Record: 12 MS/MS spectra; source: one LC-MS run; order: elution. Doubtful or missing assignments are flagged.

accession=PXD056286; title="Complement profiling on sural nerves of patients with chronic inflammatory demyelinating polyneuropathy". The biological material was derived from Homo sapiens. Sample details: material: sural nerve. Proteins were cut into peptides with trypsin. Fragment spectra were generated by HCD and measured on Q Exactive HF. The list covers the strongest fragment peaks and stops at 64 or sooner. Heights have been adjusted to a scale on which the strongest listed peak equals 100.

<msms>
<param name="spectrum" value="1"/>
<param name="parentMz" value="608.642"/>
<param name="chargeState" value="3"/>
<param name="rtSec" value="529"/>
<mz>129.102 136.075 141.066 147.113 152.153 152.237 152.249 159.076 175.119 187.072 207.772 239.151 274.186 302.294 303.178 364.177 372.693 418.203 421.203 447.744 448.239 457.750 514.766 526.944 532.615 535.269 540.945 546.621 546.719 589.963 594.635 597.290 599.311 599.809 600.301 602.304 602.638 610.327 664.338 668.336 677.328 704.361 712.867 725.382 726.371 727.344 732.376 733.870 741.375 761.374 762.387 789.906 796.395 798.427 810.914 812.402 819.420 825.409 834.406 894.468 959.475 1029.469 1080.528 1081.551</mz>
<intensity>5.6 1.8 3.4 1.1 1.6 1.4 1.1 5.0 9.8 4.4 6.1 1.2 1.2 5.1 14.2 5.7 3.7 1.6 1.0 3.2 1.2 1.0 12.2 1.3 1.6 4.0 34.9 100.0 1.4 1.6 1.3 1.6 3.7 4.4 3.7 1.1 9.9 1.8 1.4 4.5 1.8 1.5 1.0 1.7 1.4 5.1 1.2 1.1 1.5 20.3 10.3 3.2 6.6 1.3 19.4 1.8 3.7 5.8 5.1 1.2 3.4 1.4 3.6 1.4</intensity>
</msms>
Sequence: GEPGLRGEIGNP[+15.9949]GRDGAR
Reliability: 40%
Could also be: -
Explained peaks:
ion	m/z
a2	159.076
y1	175.119
b2	187.072
y3	303.178
y7-NH3(2+)	364.177
y7(2+)	372.693
y4	418.203
y8-NH3(2+)	421.203
y10(2+)	514.766
y16(3+)	546.621
b12(2+)	597.290
precursor-H2O(3+)	602.638
b6	610.327
y13-NH3(2+)	677.328
y7-H2O	726.371
y7-NH3	727.344
y14-NH3(2+)	733.870
b15(2+)	761.374
y15-NH3(2+)	762.387
b8	796.395
y16-NH3(2+)	810.914
y16(2+)	819.420
b17(2+)	825.409
b11	1080.528

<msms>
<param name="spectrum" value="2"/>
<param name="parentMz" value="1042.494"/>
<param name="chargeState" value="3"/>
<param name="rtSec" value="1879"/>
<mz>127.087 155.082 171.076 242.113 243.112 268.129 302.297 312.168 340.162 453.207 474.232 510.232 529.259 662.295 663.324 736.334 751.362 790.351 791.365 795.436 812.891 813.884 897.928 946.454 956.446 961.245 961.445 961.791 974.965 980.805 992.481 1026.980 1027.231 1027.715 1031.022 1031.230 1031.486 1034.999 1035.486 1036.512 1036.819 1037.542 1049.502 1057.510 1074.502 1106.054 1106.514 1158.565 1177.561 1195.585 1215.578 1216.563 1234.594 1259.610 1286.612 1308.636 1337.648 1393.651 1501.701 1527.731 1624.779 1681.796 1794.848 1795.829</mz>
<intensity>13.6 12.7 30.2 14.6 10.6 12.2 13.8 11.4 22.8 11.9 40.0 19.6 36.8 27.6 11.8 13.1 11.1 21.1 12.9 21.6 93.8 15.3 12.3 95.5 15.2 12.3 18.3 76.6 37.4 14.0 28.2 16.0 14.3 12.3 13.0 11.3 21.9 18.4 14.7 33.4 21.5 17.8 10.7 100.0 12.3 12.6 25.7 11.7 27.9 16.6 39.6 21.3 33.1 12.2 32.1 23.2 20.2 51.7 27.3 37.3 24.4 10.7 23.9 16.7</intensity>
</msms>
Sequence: GGAGPP[+15.9949]GPEGGKGAAGPP[+15.9949]GPP[+15.9949]GAAGTPGLQGMP[+15.9949]GER
Reliability: 70%
Could also be: -
Explained peaks:
ion	m/z
int GP-CO	127.087
int GP	155.082
int P[+15.9949]G	171.076
int P[+15.9949]GA	242.113
b4	243.112
int GPP[+15.9949]	268.129
a5	312.168
b5	340.162
b6	453.207
y4	474.232
b7	510.232
y10(2+)	529.259
y6	662.295
b9	736.334
b19(2+)	751.362
y7	790.351
b20-NH3(2+)	791.365
y17(2+)	812.891
y19(2+)	897.928
y20(2+)	946.454
b12-NH3	961.445
y21(2+)	974.965
y33(3+)	980.805
b26(2+)	1034.999
b13	1035.486
precursor-NH3(3+)	1036.819
y10	1057.510
y24(2+)	1074.502
b14	1106.514
y11	1158.565
b15	1177.561
y27(2+)	1195.585
y12	1215.578
b16-H2O	1216.563
b16	1234.594
y13	1286.612
y29(2+)	1308.636
y31(2+)	1393.651
b19	1501.701
y16	1527.731
y17	1624.779
y18	1681.796
y19	1794.848

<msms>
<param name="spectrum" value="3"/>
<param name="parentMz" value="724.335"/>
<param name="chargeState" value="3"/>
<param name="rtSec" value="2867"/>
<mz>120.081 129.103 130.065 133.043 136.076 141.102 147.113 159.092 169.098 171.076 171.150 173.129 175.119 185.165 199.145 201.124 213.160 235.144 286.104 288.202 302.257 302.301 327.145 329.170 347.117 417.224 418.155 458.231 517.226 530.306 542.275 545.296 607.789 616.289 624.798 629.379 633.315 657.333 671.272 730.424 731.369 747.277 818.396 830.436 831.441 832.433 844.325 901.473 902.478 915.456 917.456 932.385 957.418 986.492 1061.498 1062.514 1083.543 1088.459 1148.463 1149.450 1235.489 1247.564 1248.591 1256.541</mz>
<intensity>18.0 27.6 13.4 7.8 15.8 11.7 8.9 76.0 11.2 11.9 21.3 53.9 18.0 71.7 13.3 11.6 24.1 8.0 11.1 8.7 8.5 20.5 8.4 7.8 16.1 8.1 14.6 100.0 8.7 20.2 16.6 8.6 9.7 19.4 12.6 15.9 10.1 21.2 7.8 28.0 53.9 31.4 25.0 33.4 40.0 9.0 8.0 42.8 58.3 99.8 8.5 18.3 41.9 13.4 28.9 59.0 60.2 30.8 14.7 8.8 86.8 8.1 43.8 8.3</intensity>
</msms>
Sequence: C[+39.9949]SVC[+57.0215]KEPIMPAPGQEETVR
Reliability: 70%
Could also be: -
Explained peaks:
ion	m/z
imm C(cam)	133.043
y1	175.119
y8(2+)	458.231
y10(2+)	542.275
y11(2+)	607.789
y5-NH3	616.289
y5	633.315
b6	747.277
y7	818.396
y15-H2O(2+)	832.433
b7	844.325
y8	915.456
b8	957.418
y9	986.492
y10	1083.543
b9	1088.459
b11	1256.541

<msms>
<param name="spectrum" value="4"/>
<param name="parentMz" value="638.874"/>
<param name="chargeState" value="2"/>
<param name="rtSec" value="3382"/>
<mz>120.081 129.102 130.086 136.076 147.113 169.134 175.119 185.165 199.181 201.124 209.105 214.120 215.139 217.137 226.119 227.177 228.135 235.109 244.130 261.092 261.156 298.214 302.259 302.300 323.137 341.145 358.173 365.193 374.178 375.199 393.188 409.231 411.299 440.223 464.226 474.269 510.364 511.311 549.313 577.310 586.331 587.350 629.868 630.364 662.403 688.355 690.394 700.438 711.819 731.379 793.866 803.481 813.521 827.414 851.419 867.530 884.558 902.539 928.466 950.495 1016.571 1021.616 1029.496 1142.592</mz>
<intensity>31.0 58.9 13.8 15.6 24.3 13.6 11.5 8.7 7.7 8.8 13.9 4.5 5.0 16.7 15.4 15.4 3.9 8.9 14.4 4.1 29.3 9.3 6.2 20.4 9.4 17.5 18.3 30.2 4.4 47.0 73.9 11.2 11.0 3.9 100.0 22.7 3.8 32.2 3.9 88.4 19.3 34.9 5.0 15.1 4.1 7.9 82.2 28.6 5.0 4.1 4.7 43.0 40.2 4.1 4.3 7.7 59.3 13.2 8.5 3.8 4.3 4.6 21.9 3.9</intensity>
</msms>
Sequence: [+27.9949]-NLHALILVNNK
Reliability: 90%
Could also be: -
Explained peaks:
ion	m/z
y1-H2O	129.102
y1-NH3	130.086
y1	147.113
int LI-CO	199.181
int HA	209.105
int VN	214.120
int LI	227.177
a2	228.135
y2-NH3	244.130
y2	261.156
int ALI	298.214
y3-NH3	358.173
a3	365.193
y3	375.199
b3	393.188
int ALIL	411.299
b4	464.226
y4	474.269
y9(2+)	511.311
a5	549.313
b5	577.310
y5	587.350
precursor-H2O(2+)	629.868
precursor-NH3(2+)	630.364
a6	662.403
b6	690.394
y6	700.438
b7	803.481
y7	813.521
y8-NH3	867.530
y8	884.558
b8	902.539
y9	1021.616

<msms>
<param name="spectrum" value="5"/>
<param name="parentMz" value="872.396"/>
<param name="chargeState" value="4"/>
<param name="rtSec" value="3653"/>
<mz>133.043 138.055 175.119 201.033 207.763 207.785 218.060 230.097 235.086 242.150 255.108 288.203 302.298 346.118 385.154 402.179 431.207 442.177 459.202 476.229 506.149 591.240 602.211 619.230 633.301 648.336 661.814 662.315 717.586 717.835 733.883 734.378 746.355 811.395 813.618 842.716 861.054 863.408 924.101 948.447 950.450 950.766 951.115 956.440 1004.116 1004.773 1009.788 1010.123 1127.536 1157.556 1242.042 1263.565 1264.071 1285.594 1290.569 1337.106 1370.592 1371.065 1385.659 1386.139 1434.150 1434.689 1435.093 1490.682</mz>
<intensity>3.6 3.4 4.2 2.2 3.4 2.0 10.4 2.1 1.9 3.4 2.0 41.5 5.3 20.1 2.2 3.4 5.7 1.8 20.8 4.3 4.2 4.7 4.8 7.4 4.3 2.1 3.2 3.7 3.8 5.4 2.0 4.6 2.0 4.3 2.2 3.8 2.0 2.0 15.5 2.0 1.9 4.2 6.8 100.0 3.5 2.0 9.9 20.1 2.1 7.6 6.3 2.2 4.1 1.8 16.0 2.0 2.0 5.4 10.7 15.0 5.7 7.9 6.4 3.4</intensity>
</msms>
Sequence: GC[+57.0215]QLC[+57.0215]PPFGSEGFREIC[+57.0215]PAGPGYHYSASDLR at M+1
Reliability: 99%
Could also be: -
Explained peaks:
ion	m/z
imm C(cam)	133.043
y1	175.119
b2	218.060
int QL	242.150
y2	288.203
b3	346.118
int C[+57.0215]QL	402.179
a4	431.207
b4-NH3	442.177
b4	459.202
a5	591.240
b5-NH3	602.211
b5	619.230
y11(2+)	633.301
y6	648.336
y12(2+)	661.814
y12(2+) isotope	662.315
y7	811.395
y23(3+)	842.716
y25(3+)	924.101
y8	948.447
y26(3+)	956.440
y27(3+)	1009.788
y27(3+) isotope	1010.123
y23(2+)	1263.565
y23(2+) isotope	1264.071
y24(2+)	1337.106
y25(2+)	1385.659
y26(2+)	1434.150
y14	1490.682

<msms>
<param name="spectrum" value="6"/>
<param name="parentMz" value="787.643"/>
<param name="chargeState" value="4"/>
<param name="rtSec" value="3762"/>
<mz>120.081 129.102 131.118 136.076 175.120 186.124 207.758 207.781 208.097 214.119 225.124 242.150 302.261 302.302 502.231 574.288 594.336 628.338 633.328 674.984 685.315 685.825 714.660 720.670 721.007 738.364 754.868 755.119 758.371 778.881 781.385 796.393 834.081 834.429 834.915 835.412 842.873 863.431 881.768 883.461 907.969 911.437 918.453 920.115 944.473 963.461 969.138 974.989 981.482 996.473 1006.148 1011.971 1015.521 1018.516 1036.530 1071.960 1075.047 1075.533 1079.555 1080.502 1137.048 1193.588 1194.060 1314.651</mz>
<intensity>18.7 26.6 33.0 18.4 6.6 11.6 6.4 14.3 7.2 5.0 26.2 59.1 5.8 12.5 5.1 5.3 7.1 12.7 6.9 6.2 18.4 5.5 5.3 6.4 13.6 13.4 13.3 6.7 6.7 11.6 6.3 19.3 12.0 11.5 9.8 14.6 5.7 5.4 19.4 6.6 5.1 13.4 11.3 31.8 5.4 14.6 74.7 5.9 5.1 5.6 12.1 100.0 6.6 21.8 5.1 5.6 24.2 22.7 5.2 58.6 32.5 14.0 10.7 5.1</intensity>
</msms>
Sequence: LQFDGSLIIHPLQAEDAGTYSC[+57.0215]GSTRPGR at M+1
Reliability: 90%
Could also be: -
Explained peaks:
ion	m/z
imm F	120.081
imm Y	136.076
y1	175.120
b2-NH3	225.124
b2	242.150
y19(3+)	674.984
y13(2+)	685.315
y20(3+)	720.670
y20(3+) isotope	721.007
y21(3+)	758.371
y16(2+)	842.873
y25(3+)	881.768
y26(3+)	920.115
y27(3+)	969.138
y19(2+)	1011.971
y20(2+)	1080.502
y21(2+)	1137.048
y22(2+)	1193.588

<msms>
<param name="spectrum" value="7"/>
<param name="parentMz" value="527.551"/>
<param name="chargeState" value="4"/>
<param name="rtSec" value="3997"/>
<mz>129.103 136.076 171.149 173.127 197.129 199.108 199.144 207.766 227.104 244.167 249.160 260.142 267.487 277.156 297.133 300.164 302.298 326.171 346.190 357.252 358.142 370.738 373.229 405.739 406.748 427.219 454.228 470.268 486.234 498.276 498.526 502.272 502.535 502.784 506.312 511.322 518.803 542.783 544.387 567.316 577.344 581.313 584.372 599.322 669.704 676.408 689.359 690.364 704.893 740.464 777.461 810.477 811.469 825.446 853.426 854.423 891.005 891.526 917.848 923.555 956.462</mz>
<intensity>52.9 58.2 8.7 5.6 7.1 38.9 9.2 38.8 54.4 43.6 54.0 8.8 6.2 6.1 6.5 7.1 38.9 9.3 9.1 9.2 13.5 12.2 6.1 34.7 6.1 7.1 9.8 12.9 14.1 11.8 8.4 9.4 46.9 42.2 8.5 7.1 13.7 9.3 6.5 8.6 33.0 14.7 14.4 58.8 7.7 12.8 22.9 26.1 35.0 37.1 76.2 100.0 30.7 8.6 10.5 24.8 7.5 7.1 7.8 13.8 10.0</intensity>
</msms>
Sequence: VPEMKLPEMKLPEVQLPK at M+1
Reliability: 99%
Could also be: -
Explained peaks:
ion	m/z
y1-H2O	129.103
b2	197.129
y2	244.167
b3	326.171
y3	357.252
int PEM	358.142
int MKL	373.229
y7(2+)	405.739
b8-NH3(2+)	454.228
y12(3+)	470.268
int EMKL	502.272
y17(4+)	502.535
y17(4+) isotope	502.784
int PEVQL	567.316
y5	584.372
int PEMKL	599.322
y17(3+)	669.704
y12(2+)	704.893
y7	810.477
y15(2+)	891.005
y8	923.555

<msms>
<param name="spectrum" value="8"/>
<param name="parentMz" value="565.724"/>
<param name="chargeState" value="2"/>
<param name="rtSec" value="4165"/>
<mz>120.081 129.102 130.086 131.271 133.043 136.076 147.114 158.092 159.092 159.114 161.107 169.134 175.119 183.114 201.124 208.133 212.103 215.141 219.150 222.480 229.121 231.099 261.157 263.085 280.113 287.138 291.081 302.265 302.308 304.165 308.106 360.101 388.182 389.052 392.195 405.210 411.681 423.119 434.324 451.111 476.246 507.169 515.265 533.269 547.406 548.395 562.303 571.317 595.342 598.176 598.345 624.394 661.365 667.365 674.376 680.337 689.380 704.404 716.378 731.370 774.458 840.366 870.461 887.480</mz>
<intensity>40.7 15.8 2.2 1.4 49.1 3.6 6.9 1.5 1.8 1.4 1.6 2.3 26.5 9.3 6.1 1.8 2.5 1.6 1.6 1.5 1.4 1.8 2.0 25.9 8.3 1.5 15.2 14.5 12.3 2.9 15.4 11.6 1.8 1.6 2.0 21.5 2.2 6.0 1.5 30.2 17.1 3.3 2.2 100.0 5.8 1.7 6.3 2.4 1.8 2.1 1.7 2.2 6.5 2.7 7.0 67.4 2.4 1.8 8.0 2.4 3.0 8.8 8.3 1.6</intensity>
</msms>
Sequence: C[+39.9949]FC[+57.0215]FGATER
Reliability: 75%
Could also be: -
Explained peaks:
ion	m/z
imm F	120.081
imm C(cam)	133.043
y1-NH3	158.092
y1	175.119
int TE	231.099
a2	263.085
int FC[+57.0215]-CO	280.113
y2-NH3	287.138
b2	291.081
y2	304.165
int FC[+57.0215]	308.106
y3-NH3	388.182
y3	405.210
y7-H2O(2+)	411.681
a3	423.119
b3	451.111
y4	476.246
y5	533.269
b4	598.176
y6	680.337
y7	840.366

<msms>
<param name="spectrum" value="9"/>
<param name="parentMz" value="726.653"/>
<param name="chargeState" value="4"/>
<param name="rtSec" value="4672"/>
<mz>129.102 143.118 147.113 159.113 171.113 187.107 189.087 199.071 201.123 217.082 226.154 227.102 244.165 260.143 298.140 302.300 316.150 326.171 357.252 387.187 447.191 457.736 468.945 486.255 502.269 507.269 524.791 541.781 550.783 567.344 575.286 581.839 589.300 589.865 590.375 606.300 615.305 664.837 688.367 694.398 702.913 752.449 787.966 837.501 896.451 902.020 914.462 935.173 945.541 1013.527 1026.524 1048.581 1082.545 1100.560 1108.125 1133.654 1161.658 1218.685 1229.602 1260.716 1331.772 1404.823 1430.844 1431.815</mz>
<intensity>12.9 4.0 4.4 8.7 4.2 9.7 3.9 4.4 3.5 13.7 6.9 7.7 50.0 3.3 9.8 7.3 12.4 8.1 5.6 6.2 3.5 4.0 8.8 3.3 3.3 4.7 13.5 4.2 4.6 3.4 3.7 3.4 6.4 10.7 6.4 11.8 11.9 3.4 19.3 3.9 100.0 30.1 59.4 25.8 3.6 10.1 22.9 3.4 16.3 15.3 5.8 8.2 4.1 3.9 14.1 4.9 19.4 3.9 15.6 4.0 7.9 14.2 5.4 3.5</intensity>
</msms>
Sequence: VSEMKLPEVSEVAVPEVRLPEVQLPK at M+1
Reliability: 99%
Could also be: -
Explained peaks:
ion	m/z
y1-H2O	129.102
int VA-CO	143.118
y1	147.113
a2	159.113
int VA	171.113
b2	187.107
int SE-CO	189.087
int SE-H2O	199.071
int SE	217.082
y2-H2O	226.154
int PE	227.102
y2	244.165
int MK	260.143
b3-H2O	298.140
b3	316.150
int PEV	326.171
y3	357.252
int SEVA	387.187
b4	447.191
b8(2+)	457.736
y12(3+)	468.945
int EMKL	502.269
b9(2+)	507.269
b10-H2O(2+)	541.781
b10(2+)	550.783
y5-NH3	567.344
b5	575.286
y10(2+)	589.865
b11-H2O(2+)	606.300
b11(2+)	615.305
b12(2+)	664.837
b6	688.367
y12-NH3(2+)	694.398
y12(2+)	702.913
y13(2+)	752.449
y14(2+)	787.966
y15(2+)	837.501
b8-H2O	896.451
y16(2+)	902.020
b8	914.462
y25(3+)	935.173
y17(2+)	945.541
b9	1013.527
b10-H2O	1082.545
b10	1100.560
y20(2+)	1108.125
b11	1229.602
y12	1404.823

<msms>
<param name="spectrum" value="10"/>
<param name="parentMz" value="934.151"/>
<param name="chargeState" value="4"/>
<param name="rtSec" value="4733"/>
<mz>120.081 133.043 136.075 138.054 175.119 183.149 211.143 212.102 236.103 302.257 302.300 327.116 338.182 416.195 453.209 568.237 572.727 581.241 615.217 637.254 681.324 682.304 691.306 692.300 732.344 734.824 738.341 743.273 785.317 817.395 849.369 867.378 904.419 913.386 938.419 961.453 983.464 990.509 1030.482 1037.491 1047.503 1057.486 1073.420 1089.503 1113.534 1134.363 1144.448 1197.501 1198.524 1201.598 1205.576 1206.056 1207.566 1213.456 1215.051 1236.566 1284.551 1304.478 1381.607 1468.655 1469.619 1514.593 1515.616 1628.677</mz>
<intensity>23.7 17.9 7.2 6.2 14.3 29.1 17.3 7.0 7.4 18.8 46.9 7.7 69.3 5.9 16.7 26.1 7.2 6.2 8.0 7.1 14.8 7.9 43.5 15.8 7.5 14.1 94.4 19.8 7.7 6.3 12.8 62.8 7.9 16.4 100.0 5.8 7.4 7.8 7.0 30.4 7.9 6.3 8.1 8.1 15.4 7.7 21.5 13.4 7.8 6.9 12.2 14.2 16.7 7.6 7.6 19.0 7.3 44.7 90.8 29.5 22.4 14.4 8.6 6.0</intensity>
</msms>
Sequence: GLPNDC[+57.0215]QQC[+57.0215]AC[+57.0215]PLISSSN[+0.9840]NFSPSC[+57.0215]VAEGLDDYR at M+1
Reliability: 30%
Could also be: GLPNDC[+57.0215]QQC[+57.0215]AC[+57.0215]PLISSSNNFSPSC[+57.0215]VAEGLDDYR at M+2 (prob. 30%); GLPNDC[+57.0215]QQC[+57.0215]AC[+57.0215]PLISSSNN[+0.9840]FSPSC[+57.0215]VAEGLDDYR at M+1 (prob. 25%)
The 1 Da shift has two readings: isotope or deamidation.
Explained peaks (top candidate):
ion	m/z
imm F	120.081
imm C(cam)	133.043
imm Y	136.075
y1	175.119
int LP-CO	183.149
int LP	211.143
int PN	212.102
y2	338.182
y3	453.209
y4	568.237
int PNDC[+57.0215]Q	615.217
y5	681.324
y12-H2O(2+)	682.304
y12(2+)	691.306
y13(2+)	734.824
y6	738.341
int PNDC[+57.0215]QQ	743.273
b7	785.317
y7-H2O	849.369
y7	867.378
b8	913.386
y8	938.419
y9	1037.491
b9	1073.420
b10	1144.448
y22-H2O(2+)	1206.056
y22(2+)	1215.051
y11	1284.551
b11	1304.478
y12	1381.607
y13	1468.655

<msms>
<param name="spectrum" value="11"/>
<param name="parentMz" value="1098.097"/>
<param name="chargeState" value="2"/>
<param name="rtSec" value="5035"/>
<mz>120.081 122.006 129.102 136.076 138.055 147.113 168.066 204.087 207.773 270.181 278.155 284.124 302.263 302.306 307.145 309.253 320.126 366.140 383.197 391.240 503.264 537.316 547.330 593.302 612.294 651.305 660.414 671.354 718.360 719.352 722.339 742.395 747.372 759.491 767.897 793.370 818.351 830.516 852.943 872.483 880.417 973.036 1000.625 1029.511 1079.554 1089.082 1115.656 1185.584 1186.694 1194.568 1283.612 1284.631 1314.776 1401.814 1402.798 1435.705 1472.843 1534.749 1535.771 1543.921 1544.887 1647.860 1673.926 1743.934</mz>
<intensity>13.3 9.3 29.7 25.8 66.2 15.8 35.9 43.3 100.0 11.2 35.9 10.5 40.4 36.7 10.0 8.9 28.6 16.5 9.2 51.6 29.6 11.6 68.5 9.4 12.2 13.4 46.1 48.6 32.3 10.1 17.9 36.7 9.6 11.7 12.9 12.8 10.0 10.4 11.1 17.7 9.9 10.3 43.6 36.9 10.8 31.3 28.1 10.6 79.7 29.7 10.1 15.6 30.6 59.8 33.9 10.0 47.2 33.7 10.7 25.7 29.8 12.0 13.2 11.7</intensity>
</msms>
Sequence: YSSLAEAASKADGLAVIGVLMK at M+1
Reliability: 99%
Could also be: -
Explained peaks:
ion	m/z
y1-H2O	129.102
imm Y	136.076
y1	147.113
int VIG	270.181
y2	278.155
b3-H2O	320.126
y3	391.240
y5	547.330
b6	651.305
y6	660.414
b15(2+)	718.360
b7	722.339
y7	759.491
b16(2+)	767.897
b8	793.370
y8	830.516
b18(2+)	852.943
y18(2+)	872.483
b9	880.417
y10	1000.625
b11	1079.554
precursor-NH3(2+)	1089.082
y11	1115.656
y12	1186.694
b12	1194.568
y13	1314.776
y14	1401.814
b15	1435.705
y15	1472.843
b16	1534.749
b17	1647.860
y18	1743.934

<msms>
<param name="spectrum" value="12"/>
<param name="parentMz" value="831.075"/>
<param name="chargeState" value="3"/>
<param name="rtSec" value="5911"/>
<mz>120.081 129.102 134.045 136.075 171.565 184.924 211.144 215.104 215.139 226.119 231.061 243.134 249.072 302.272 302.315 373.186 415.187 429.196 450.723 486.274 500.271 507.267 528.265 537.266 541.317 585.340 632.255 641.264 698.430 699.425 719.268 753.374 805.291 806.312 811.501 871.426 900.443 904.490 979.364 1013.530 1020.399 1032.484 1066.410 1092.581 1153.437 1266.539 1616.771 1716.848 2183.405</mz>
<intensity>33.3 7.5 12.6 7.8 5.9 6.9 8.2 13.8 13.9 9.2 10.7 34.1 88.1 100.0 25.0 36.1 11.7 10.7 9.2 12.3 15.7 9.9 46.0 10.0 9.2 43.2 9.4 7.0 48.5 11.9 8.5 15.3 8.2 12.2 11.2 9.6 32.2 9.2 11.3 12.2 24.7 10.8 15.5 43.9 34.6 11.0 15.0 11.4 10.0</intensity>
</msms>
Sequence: IEEGVPQFLVLISSGKSDDEVDD
Reliability: 99%
Could also be: -
Explained peaks:
ion	m/z
imm F	120.081
y1	134.045
a2	215.139
y2-H2O	231.061
b2	243.134
y2	249.072
int PQF	373.186
b4	429.196
a5	500.271
b5	528.265
int PQFLV	585.340
b7	753.374
b8	900.443
b9	1013.530
y10	1066.410
y11	1153.437
y12	1266.539